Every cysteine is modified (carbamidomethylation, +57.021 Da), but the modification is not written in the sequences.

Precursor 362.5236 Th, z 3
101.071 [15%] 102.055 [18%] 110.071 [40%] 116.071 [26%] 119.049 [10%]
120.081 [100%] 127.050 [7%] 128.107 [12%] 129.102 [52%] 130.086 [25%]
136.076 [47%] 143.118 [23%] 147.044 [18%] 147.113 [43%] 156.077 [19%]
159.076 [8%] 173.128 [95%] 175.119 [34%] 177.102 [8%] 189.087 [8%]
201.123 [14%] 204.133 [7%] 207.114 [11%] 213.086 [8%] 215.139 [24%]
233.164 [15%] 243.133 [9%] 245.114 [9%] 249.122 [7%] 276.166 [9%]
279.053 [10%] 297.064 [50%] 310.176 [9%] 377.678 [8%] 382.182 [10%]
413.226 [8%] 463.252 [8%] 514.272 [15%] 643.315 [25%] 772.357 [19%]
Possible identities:
* TVLEETHTR (99%)
Mods: none
Formula: C45H76N14O17
Error: -2.1 ppm
Observed mass: 1084.549 Da
What each peak is:
- a2, 173.128
- immonium H, 110.071
- y1, 175.119
- y5, 643.315
- y6, 772.357
- immonium E, 102.055
- y4, 514.272
- b2, 201.123
- y3(2+), 207.114
- y2, 276.166
- y3, 413.226
- y6-18(2+), 377.678

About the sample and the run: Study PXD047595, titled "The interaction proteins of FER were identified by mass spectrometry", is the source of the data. The sample is from Arabidopsis thaliana. Immunoprecipitation-mass spectrometry was used to identify proteins interacting with the receptor-like kinase FERONIA in Arabidopsis, using FER-GFP transgenic plants. A control pull-down was compared with FER-GFP pull-downs at 0 h and 6 h. Experimental condition: genotype: FER-GFP transgenic; treatment: FER-GFP pull-down. Cleaved with trypsin. Run on Q Exactive Plus, fragmented with HCD.